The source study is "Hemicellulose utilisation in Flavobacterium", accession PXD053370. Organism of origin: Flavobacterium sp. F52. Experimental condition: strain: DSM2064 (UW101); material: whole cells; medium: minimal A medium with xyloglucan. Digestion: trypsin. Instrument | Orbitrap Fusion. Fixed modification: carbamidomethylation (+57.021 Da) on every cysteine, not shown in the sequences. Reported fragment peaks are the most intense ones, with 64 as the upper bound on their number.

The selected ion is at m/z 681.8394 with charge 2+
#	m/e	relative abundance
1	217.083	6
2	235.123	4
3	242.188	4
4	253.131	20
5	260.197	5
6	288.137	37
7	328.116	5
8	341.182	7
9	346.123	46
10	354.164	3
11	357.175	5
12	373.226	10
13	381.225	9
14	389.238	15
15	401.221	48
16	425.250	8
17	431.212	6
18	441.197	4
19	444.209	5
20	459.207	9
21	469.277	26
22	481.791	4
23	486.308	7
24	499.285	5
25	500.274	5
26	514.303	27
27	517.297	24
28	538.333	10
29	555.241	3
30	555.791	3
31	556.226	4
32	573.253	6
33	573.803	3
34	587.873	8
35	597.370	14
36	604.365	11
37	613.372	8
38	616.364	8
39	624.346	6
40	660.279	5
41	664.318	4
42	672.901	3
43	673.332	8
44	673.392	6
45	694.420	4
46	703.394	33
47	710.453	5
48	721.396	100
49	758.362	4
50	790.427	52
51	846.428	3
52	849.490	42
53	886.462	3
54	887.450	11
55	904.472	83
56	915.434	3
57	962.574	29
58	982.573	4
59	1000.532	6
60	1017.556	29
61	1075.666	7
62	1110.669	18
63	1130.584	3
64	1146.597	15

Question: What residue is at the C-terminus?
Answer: K (lysine).

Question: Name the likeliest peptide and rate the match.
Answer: SEELNSSVQEIK (prob. 0.99)

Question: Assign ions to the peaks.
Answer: y2 260.197 | y3 389.238 | y4 517.297 | y5 616.364 | y6 703.394 | y7 790.427 | y8 904.472 | y9 1017.556 | y10 1146.597 | y10^2+ 573.803 | b2 217.083 | b3 346.123 | b4 459.207 | b5 573.253 | b6 660.279 | y4-H2O 499.285 | y4-NH3 500.274 | y8-H2O 886.462 | y8-NH3 887.450 | y9-NH3 1000.532 | b3-H2O 328.116 | b4-H2O 441.197 | b5-H2O 555.241 | b5-NH3 556.226 | a4 431.212 | parent-NH3^2+ 673.332 | internal ELN 357.175 | internal ELNS 444.209